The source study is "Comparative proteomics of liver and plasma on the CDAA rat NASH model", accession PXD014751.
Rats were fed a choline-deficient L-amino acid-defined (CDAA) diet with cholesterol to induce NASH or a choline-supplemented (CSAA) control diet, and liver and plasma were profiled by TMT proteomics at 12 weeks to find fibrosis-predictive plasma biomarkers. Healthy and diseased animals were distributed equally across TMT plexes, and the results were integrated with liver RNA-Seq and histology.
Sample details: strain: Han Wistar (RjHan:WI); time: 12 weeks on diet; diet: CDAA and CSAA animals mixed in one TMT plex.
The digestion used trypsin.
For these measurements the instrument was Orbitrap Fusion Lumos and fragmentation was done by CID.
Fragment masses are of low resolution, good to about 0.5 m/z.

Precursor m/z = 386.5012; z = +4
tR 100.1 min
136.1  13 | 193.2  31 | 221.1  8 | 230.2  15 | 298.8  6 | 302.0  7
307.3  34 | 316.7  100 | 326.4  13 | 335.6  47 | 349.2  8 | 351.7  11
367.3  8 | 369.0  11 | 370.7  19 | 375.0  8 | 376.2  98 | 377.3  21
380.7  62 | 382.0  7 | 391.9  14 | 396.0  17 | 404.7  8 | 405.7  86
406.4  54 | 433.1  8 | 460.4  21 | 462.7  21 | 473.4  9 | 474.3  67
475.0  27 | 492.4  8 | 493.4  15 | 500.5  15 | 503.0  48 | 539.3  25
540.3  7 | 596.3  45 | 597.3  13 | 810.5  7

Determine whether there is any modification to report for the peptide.
Reportable modification: yes; a TMT 6/10/11-plex tag on the N-terminus and a TMT 6/10/11-plex tag on K9.

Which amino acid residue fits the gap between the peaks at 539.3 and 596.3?
Gap of 57.0 observed, consistent with residue mass 57.0 for glycine (G).

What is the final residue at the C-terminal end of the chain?
Lysine, K.

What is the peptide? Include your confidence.
[+229.1629]-RIVVLHGYK[+229.1629] (confidence 0.99)

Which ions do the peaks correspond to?
136.1 (immonium Y); 298.8 (y3^2); 316.7 (b6^3); 335.6 (b7^3); 367.3 (y4^2); 376.2 (y1); 377.3 (y1 isotope); 382.0 (precursor-18^4); 405.7 (b5^2); 473.4 (y6^2); 474.3 (b6^2); 503.0 (b7^2); 539.3 (y2); 540.3 (y2 isotope); 596.3 (y3); 597.3 (y3 isotope); 810.5 (b5)

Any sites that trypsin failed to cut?
Yes; the enzyme missed 1, after R1.

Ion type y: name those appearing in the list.
y1, y2, y3, y4 and y6.

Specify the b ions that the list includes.
b5, b6 and b7.